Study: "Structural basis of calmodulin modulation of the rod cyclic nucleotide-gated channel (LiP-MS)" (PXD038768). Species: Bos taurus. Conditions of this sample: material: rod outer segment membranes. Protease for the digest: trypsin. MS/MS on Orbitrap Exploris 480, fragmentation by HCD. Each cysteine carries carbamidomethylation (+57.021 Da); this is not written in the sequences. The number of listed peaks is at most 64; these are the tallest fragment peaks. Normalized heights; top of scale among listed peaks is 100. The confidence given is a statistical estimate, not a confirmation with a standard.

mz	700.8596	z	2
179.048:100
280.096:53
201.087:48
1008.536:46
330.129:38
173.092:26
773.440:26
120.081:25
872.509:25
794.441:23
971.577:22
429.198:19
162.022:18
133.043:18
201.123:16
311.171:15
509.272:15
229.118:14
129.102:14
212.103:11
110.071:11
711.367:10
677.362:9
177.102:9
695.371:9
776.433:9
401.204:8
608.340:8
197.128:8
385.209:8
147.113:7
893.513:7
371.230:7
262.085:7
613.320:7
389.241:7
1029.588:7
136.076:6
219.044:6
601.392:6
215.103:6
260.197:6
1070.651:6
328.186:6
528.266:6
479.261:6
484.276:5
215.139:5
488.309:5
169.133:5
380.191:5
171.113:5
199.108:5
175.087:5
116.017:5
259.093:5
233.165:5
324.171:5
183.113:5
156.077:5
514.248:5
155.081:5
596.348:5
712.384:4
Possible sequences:
1. VPTPNVSVVDLTC 0.99
Formula: C60H101N15O21S; Theoretical neutral mass: 1399.7017 Da; Error: +2.1 ppm; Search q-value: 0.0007
Peaks accounted for: y1 179.05, y2 280.10, b10 1008.54, b8 794.44, imm(C(cam)) 133.04, int(PNV) 311.17, b5 509.27, b7-H2O 677.36, b7 695.37, b8-H2O 776.43, int(SVVD) 401.20, b6 608.34, b2 197.13, b9 893.51, y2-H2O 262.09, int(VDL) 328.19, a2 169.13